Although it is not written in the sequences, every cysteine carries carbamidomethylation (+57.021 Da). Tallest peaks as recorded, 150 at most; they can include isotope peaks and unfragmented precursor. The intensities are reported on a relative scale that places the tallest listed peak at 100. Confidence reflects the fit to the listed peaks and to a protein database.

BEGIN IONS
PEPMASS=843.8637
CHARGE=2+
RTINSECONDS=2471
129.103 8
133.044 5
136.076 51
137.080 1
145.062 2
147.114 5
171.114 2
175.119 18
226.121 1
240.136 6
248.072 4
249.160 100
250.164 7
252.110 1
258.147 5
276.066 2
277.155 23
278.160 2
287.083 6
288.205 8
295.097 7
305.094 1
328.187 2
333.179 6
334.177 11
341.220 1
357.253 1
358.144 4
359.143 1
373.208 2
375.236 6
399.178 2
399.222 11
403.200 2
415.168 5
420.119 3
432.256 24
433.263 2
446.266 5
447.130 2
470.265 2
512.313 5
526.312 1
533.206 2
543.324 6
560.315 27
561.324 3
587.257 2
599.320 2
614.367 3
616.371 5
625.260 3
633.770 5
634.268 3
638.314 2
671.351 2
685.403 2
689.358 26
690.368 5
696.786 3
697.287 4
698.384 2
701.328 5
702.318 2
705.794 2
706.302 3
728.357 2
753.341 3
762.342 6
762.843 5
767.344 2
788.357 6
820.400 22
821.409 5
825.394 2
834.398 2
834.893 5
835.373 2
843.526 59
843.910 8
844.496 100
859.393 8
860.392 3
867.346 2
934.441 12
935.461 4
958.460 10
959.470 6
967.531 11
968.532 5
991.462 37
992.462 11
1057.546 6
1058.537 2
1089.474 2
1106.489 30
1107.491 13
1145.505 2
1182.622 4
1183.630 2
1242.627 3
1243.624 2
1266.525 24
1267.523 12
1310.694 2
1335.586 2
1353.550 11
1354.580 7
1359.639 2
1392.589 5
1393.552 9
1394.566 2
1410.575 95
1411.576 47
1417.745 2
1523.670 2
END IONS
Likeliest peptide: YIGSCDGNMEQGSLR
ID confidence: very high
Modified residues: only the fixed ones; Calculated mass: 1685.7138 Da; Intensity explained: 65%; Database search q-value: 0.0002
Fragment annotation: 175.119 -> y1 | 288.205 -> y2 | 375.236 -> y3 | 432.256 -> y4 | 560.315 -> y5 | 689.358 -> y6 | 820.400 -> y7 | 934.441 -> y8 | 991.462 -> y9 | 1106.489 -> y10 | 1266.525 -> y11 | 633.770 -> y11²⁺ | 1353.550 -> y12 | 1410.575 -> y13 | 705.794 -> y13²⁺ | 1523.670 -> y14 | 762.342 -> y14²⁺ | 277.155 -> b2 | 334.177 -> b3 | 671.351 -> y6-H2O | 1089.474 -> y10-NH3 | 625.260 -> y11-NH3²⁺ | 1393.552 -> y13-NH3 | 696.786 -> y13-H2O²⁺ | 697.287 -> y13-NH3²⁺ | 753.341 -> y14-H2O²⁺ | 403.200 -> b4-H2O | 249.160 -> a2 | 145.062 -> int GS | 171.114 -> int IG | 240.136 -> int IGS-H2O | 248.072 -> int SC | 258.147 -> int IGS | 276.066 -> int CD | 287.083 -> int GSC-H2O | 305.094 -> int GSC | 420.119 -> int GSCD | 447.130 -> int CDGN | 133.044 -> imm. C(cam) | 136.076 -> imm. Y | 137.080 -> imm. Y isotope | 250.164 -> a2 isotope | 278.160 -> b2 isotope | 433.263 -> y4 isotope | 634.268 -> y11²⁺ isotope | 762.843 -> y14²⁺ isotope | 821.409 -> y7 isotope | 992.462 -> y9 isotope | 1107.491 -> y10 isotope | 1267.523 -> y11 isotope | 1394.566 -> y13-NH3 isotope | 1411.576 -> y13 isotope

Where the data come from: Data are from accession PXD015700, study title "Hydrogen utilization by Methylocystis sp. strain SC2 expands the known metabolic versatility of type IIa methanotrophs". Species: Methylocystis hydrogenophila. Sample details: strain: SC2; material: cells. The peptides come from proteins digested with trypsin. These spectra were measured on Q Exactive.